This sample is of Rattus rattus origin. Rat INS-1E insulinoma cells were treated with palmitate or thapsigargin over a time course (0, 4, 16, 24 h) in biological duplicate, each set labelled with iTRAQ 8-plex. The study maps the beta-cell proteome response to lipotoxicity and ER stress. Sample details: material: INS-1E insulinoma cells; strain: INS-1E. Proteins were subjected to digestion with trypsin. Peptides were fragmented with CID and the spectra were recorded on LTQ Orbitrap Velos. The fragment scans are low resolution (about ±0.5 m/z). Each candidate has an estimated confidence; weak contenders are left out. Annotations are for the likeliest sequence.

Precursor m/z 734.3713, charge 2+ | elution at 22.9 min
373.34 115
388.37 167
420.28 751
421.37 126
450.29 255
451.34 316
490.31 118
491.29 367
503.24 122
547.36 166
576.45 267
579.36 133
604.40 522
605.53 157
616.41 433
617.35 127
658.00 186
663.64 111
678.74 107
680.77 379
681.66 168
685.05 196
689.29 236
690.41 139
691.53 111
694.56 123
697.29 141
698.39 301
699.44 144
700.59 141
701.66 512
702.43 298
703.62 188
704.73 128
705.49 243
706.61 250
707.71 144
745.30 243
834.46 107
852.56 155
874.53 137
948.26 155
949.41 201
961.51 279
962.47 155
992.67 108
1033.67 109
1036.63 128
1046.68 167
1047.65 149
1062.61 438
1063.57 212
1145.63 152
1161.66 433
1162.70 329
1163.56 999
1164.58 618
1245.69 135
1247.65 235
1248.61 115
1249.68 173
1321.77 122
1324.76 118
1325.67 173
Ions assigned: y4 503.24 | y5 +L 616.41 | y6 +E 745.30 | y6^2 373.34 | y7 +E 874.53 | y8 +S 961.51 | y9 +T 1062.61 | b5 852.56 | b7 +LA 1036.63 | b3-H2O 576.45 | b4-H2O 705.49 | b5-H2O 834.46 | y5+i 617.35 | y8+i 962.47 | y9+i 1063.57
Best hit: (+304.21)-TTSEELAC(+57.02)PR
Estimated confidence: 90%
Next best: -
Modified residues: an iTRAQ 8-plex tag on the N-terminus and carbamidomethylation on C8
Elemental formula: C53[13C]7H102N17[15N]O22S
Theoretical neutral mass: 1466.7342 Da
Matched intensity: 21%
Cleavages seen: 7 of 9
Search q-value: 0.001
Neutral mass: 1466.728 Da